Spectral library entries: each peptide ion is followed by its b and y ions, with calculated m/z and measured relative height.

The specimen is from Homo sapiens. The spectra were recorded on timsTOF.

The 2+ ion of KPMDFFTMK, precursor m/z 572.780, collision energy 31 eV
278.153: 74 y2
357.195: 49 b3
379.201: 48 y3
472.222: 64 b4
526.269: 57 y4
619.291: 57 b5
673.338: 24 y5
766.359: 44 b6
788.365: 51 y6
919.405: 34 y7
998.447: 52 b8
1016.458: 100 y8

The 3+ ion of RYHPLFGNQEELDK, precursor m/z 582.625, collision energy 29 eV
320.172: 82 b2
334.187: 100 b5^2
375.224: 48 y3
407.722: 100 b6^2
436.232: 82 b7^2
438.209: 78 y7^2
457.231: 90 b3
621.804: 54 b10^2
633.309: 54 y5
645.322: 54 y11^2
667.367: 52 b5
686.326: 74 b11^2
761.368: 55 y6
814.436: 37 b6
871.457: 48 b7
875.411: 80 y7
932.432: 77 y8
985.500: 34 b8
1079.500: 42 y9

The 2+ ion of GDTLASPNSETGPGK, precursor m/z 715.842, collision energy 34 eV
274.103: 32 b3
301.187: 72 y3
387.187: 43 b4
458.225: 65 b5
459.256: 59 y5
545.257: 32 b6
588.299: 42 y6
675.331: 45 y7
843.384: 42 b9
886.427: 93 y9
973.458: 94 y10
1044.496: 100 y11
1073.475: 29 b11
1157.580: 53 y12

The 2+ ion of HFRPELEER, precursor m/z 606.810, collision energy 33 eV
285.135: 68 b2
304.162: 100 y2
433.204: 57 y3
441.236: 88 b3
538.288: 65 b4
546.288: 72 y4
667.331: 33 b5
772.384: 65 y6
780.415: 34 b6
909.458: 44 b7
928.485: 40 y7
1038.500: 49 b8

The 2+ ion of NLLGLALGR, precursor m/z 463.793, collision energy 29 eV
232.140: 9 y2
341.218: 42 b3
345.224: 17 y3
398.240: 8 b4
416.262: 15 y4
529.346: 16 y5
586.367: 79 y6
699.451: 100 y7
812.535: 14 y8

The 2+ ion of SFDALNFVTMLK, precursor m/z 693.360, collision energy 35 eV
235.108: 59 b2
260.197: 94 y2
350.135: 100 b3
391.237: 64 y3
421.172: 76 b4
492.285: 61 y4
534.256: 53 b5
591.353: 73 y5
648.299: 41 b6
738.422: 58 y6
795.367: 43 b7
852.465: 61 y7
965.549: 32 y8
1036.586: 37 y9
1151.613: 61 y10